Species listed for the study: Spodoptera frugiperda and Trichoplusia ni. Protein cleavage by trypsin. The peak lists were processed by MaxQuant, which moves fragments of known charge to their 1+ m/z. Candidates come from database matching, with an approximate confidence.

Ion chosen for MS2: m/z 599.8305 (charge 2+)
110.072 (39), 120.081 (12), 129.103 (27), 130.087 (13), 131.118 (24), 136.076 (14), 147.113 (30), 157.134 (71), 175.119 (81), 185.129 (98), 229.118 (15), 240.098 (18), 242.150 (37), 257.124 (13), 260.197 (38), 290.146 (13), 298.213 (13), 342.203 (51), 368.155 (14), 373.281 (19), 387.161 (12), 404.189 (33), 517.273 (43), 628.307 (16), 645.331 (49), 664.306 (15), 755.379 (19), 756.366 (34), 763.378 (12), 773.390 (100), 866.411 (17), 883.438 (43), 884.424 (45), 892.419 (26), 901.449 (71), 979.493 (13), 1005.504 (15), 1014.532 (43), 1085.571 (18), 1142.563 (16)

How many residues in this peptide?
Residues: 10.

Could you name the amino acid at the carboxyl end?
Arginine, symbol R.

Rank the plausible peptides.
LALQQQLNDR
Confidence: confident

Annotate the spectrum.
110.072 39 ?
120.081 12 ?
129.103 27 ?
130.087 13 ?
131.118 24 ?
136.076 14 ?
147.113 30 ?
157.134 71 a2
175.119 81 y1
185.129 98 b2
229.118 15 ?
240.098 18 ?
242.150 37 internal-LQ
257.124 13 internal-QQ
260.197 38 ?
290.146 13 y2
298.213 13 b3
342.203 51 ?
368.155 14 ?
373.281 19 ?
387.161 12 y3-NH3
404.189 33 y3
517.273 43 y4
628.307 16 y5-NH3
645.331 49 y5
664.306 15 ?
755.379 19 y6-H2O
756.366 34 y6-NH3
763.378 12 ?
773.390 100 y6
866.411 17 ?
883.438 43 y7-H2O
884.424 45 y7-NH3
892.419 26 ?
901.449 71 y7
979.493 13 ?
1005.504 15 ?
1014.532 43 y8
1085.571 18 y9
1142.563 16 ?